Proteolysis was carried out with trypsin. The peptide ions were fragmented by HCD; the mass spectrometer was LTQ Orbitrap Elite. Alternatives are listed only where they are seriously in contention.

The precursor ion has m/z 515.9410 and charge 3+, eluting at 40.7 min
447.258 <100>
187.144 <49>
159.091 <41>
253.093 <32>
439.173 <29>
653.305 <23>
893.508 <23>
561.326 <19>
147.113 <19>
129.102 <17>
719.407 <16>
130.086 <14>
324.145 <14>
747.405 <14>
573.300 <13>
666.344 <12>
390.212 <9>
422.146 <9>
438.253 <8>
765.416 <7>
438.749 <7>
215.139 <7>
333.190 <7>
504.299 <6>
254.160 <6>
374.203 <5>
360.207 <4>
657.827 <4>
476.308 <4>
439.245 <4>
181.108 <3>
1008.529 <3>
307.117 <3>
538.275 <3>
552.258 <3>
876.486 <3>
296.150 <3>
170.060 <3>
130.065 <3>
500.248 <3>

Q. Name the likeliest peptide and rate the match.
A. TLWHDPRHIGWK (prob. 99%)

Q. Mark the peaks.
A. 447.258 y7++, 187.144 a2, 159.091 immonium W, 253.093 int. HD, 439.173 int. WHD, 653.305 b5, 893.508 y7, 561.326 int. PRHIG, 147.113 y1, 129.102 y1-H2O, 130.086 y1-NH3, 324.145 int. WH, 747.405 int. PRHIGW, 573.300 y9++, 666.344 y10++, 390.212 y3, 438.749 y7-NH3++, 215.139 b2, 333.190 y2, 504.299 int. PRHI, 254.160 int. PR, 657.827 y10-NH3++, 1008.529 y8, 538.275 b4, 552.258 int. LWHD, 876.486 y7-NH3, 296.150 int. WH-CO

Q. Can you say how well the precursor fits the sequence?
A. Computed m/z 515.9406, giving +0.7 ppm error.

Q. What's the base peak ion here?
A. The signal at m/z 447.258 corresponds to y7++, namely the last 7 residues (PRHIGWK), charge 2+.